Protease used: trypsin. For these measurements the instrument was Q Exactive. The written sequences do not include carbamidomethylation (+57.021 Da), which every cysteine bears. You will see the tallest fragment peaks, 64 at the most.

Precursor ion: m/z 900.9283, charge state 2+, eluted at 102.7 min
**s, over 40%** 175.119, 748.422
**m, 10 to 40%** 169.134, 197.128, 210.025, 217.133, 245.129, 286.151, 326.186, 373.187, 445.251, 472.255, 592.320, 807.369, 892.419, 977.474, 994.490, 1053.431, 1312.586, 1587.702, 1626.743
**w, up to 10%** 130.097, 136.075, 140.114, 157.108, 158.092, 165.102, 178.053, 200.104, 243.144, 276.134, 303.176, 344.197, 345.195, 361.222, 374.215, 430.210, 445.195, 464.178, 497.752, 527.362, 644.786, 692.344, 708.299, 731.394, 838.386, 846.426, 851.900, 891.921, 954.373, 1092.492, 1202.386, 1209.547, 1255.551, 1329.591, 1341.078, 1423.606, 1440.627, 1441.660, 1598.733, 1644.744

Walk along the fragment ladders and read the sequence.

Precursor (2+) at m/z 900.9283: neutral mass 1799.842 Da.

y series, reading in from the C-terminus, initial value water plus a proton (19.018):
y1 175.119: +156.101 = R
y2 303.176: +128.057 = Q
y3 374.215: +71.039 = A
y4 445.251: +71.036 = A
y5 592.320: +147.069 = F
y6 748.422: +156.102 = R
y8 994.490: +246.068 = possibly D + M
y(n) 1329.591: +335.101 = residues not identified by this step
What remains between the final y ion and the whole peptide (MH+)? 471.26 = residues not identified by this step

b ions in order from the N-terminus, measured from a proton (1.007):
b2 197.128: +196.121 = possibly P + V
b3 344.197: +147.069 = F
b4 472.255: +128.058 = Q
b6 692.344: +220.089 = possibly G + Y
b7 807.369: +115.025 = D
b9 1053.431: +246.062 = possibly D + M
b10 1209.547: +156.116 = R
b(n) 1626.743: +417.196 = residues not identified by this step
MH+ less water exceeds the last b ion by 156.10, corresponding to R

Reading, N- to C-terminus: [gap 196.121]FQ[gap 220.089]D[gap 246.062]RFAAQR (unresolved stretches are given as masses).

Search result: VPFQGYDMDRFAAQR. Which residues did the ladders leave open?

The gap of 196.121 is VP, calculated 196.121.
The gap of 220.089 is GY, calculated 220.085.
The gap of 246.062 is MD, calculated 246.067.
The whole peptide comes to 1799.841 Da, against 1799.842 measured.

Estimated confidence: confident, 99%
Interpreted peaks:
  175.119 y1
  303.176 y2
  374.215 y3
  445.251 y4
  592.320 y5
  748.422 y6
  994.490 y8
  497.752 y8^2
  1329.591 y11
  197.128 b2
  344.197 b3
  472.255 b4
  692.344 b6
  807.369 b7
  1053.431 b9
  1209.547 b10
  1626.743 b14
  157.108 y1-18
  158.092 y1-17
  286.151 y2-17
  731.394 y6-17
  846.426 y7-17
  1092.492 y9-17
  1255.551 y10-17
  1312.586 y11-17
  1440.627 y12-17
  1587.702 y13-17
  326.186 b3-18
  169.134 a2
  1598.733 a14
  891.921 precursor-18^2
  892.419 precursor-17^2
  200.104 internal AQ
  217.133 internal PF-28
  245.129 internal PF
  276.134 internal FQ
  373.187 internal PFQ
  430.210 internal PFQG
  464.178 internal QGYD
  708.299 internal PFQGYD
  136.075 immonium Y